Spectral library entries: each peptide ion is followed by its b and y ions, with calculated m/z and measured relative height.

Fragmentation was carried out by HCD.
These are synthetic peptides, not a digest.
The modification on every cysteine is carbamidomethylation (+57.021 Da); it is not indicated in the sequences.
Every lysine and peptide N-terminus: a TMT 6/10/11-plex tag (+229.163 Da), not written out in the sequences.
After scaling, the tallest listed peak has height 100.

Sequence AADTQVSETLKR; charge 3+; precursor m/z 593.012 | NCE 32
1) 175.119/25 [y1]
2) 373.758/50 [y4++]
3) 487.271/75 [b3]
4) 645.883/100 [y9++]
5) 716.378/75 [b5]
6) 738.915/50 [y11++]
7) 801.959/75 [b11++]
8) 962.583/25 [y6]

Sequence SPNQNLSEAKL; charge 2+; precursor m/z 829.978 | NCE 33
1) 317.202/100 [b1]
2) 489.360/19 [y2]
3) 528.298/7 [b3]
4) 560.397/37 [y3]
5) 656.357/14 [b4]
6) 671.880/36 [y10++]
7) 689.440/12 [y4]
8) 764.430/61 [b10++]
9) 770.399/17 [b5]
10) 776.472/39 [y5]
11) 883.484/17 [b6]
12) 889.556/14 [y6]
13) 970.516/5 [b7]
14) 1003.599/14 [y7]
15) 1099.558/14 [b8]
16) 1131.657/7 [y8]
17) 1170.595/8 [b9]
18) 1245.700/3 [y9]
19) 1342.753/44 [y10]

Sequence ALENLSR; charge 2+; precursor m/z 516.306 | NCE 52
1) 175.119/98 [y1]
2) 262.151/18 [y2]
3) 301.207/100 [b1]
4) 375.235/9 [y3]
5) 414.291/69 [b2]
6) 489.278/18 [y4]
7) 543.334/85 [b3]
8) 618.321/5 [y5]
9) 657.377/49 [b4]
10) 731.405/5 [y6]

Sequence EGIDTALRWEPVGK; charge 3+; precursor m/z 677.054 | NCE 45
1) 315.213/2 [y4++]
2) 359.213/32 [b1]
3) 376.276/25 [y1]
4) 416.234/34 [b2]
5) 433.297/77 [y2]
6) 529.318/29 [b3]
7) 532.366/28 [y3]
8) 543.311/13 [b8++]
9) 550.824/2 [y7++]
10) 607.366/1 [y8++]
11) 629.418/100 [y4]
12) 636.351/3 [b9++]
13) 642.885/3 [y9++]
14) 644.345/91 [b4]
15) 693.409/14 [y10++]
16) 700.872/7 [b10++]
17) 745.393/45 [b5]
18) 749.399/2 [b11++]
19) 750.922/2 [y11++]
20) 758.461/14 [y5]
21) 816.430/56 [b6]
22) 827.444/3 [b13++]
23) 835.975/4 [y13++]
24) 929.514/24 [b7]
25) 944.540/10 [y6]
26) 1085.615/3 [b8]

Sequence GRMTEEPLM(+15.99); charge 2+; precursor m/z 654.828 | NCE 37
1) 166.053/22 [y1]
2) 279.137/7 [y2]
3) 338.194/2 [b4++]
4) 376.190/10 [y3]
5) 402.715/22 [b5++]
6) 443.293/3 [b2]
7) 467.237/59 [b6++]
8) 515.763/100 [b7++]
9) 572.305/31 [b8++]
10) 574.333/1 [b3]
11) 675.381/2 [b4]
12) 804.424/17 [b5]
13) 933.466/33 [b6]
14) 1030.519/2 [b7]
15) 1143.603/4 [b8]

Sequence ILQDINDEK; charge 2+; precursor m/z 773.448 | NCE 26
1) 343.254/70 [b1]
2) 376.276/38 [y1]
3) 456.338/42 [b2]
4) 505.318/100 [y2]
5) 584.397/21 [b3]
6) 620.345/13 [y3]
7) 699.424/71 [b4]
8) 734.388/27 [y4]
9) 812.508/15 [b5]
10) 847.472/63 [y5]
11) 926.551/9 [b6]
12) 962.499/32 [y6]
13) 1041.578/73 [b7]
14) 1090.558/30 [y7]
15) 1170.620/22 [b8]
16) 1203.642/70 [y8]

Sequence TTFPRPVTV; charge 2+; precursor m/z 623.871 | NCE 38
1) 219.134/53 [y2]
2) 331.218/40 [b1]
3) 408.242/7 [y7++]
4) 415.255/27 [y4]
5) 416.748/100 [b5++]
6) 432.266/40 [b2]
7) 514.808/13 [b7++]
8) 565.332/20 [b8++]
9) 579.334/100 [b3]
10) 668.409/27 [y6]
11) 815.477/73 [y7]
12) 916.525/20 [y8]

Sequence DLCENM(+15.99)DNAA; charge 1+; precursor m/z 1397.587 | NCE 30
1) 345.197/62 [b1]
2) 458.281/49 [b2]
3) 537.197/2 [y5]
4) 618.312/62 [b3]
5) 651.240/3 [y6]
6) 747.354/100 [b4]
7) 861.397/93 [b5]
8) 940.314/3 [y8]
9) 1008.433/26 [b6]
10) 1053.398/5 [y9]
11) 1123.460/77 [b7]
12) 1237.503/42 [b8]
13) 1308.540/53 [b9]

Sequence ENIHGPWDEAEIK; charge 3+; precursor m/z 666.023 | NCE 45
1) 359.213/26 [b1]
2) 362.203/10 [b4++]
3) 376.276/36 [y1]
4) 390.714/10 [b5++]
5) 439.240/2 [b6++]
6) 473.256/100 [b2]
7) 489.360/21 [y2]
8) 586.340/57 [b3]
9) 589.793/6 [b8++]
10) 618.402/10 [y3]
11) 654.315/1 [b9++]
12) 689.440/10 [y4]
13) 723.399/12 [b4]
14) 780.420/7 [b5]
15) 818.482/5 [y5]
16) 933.509/5 [y6]
17) 1119.588/1 [y7]